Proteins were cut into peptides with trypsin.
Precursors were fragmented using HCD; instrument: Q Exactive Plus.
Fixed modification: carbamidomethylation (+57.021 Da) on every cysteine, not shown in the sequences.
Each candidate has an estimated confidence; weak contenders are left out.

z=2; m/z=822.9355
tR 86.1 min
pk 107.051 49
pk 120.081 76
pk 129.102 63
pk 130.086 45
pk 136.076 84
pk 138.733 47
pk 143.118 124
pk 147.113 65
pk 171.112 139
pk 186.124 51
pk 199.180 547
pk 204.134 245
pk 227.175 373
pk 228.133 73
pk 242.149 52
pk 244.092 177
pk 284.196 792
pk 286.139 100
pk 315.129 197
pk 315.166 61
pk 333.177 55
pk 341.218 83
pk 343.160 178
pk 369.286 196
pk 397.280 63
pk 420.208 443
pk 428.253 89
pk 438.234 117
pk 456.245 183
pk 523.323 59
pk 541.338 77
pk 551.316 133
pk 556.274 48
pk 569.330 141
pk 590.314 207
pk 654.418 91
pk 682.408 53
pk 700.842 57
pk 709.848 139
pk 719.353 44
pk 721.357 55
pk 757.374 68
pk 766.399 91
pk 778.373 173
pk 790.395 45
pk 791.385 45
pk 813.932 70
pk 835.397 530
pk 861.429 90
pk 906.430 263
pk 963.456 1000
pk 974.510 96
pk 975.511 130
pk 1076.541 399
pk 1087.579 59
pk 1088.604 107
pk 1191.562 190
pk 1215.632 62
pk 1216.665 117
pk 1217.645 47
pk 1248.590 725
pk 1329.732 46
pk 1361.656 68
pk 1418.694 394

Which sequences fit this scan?
ILGLGDLGAGGMGISEGK (0.99)

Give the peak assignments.
| m/z | ion |
|---|---|
| 963.46 | y11 |
| 284.20 | b3 |
| 1248.59 | y14 |
| 199.18 | a2 |
| 835.40 | y9 |
| 420.21 | y4 |
| 1076.54 | y12 |
| 1418.69 | y16 |
| 227.18 | b2 |
| 906.43 | y10 |
| 204.13 | y2 |
| 590.31 | y6 |
| 369.29 | a4 |
| 1191.56 | y13 |
| 343.16 | internal GLGD |
| 778.37 | y8 |
| 569.33 | b6 |
| 171.11 | internal LG |
| 709.85 | y16 2+ |
| 551.32 | b6-H2O |
| 143.12 | internal LG-CO |
| 286.14 | internal LGD |
| 654.42 | a7 |
| 766.40 | y17 2+ |
| 341.22 | internal LGLG |
| 228.13 | internal GLG |
| 813.93 | precursor-H2O 2+ |
| 147.11 | y1 |
| 397.28 | b4 |
| 129.10 | y1-H2O |
| 315.17 | y3-H2O |
| 700.84 | y16-H2O 2+ |
| 333.18 | y3 |
| 721.36 | y7 |
| 682.41 | b7 |
| 242.15 | internal LGA |
| 186.12 | y2-H2O |
| 130.09 | y1-NH3 |

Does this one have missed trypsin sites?
It has none.

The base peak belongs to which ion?
At m/z 963.456: y11, corresponding to the last 11 residues (GAGGMGISEGK), charge 1+.

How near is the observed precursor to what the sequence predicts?
A theoretical m/z of 822.9349 puts the error at +0.7 ppm.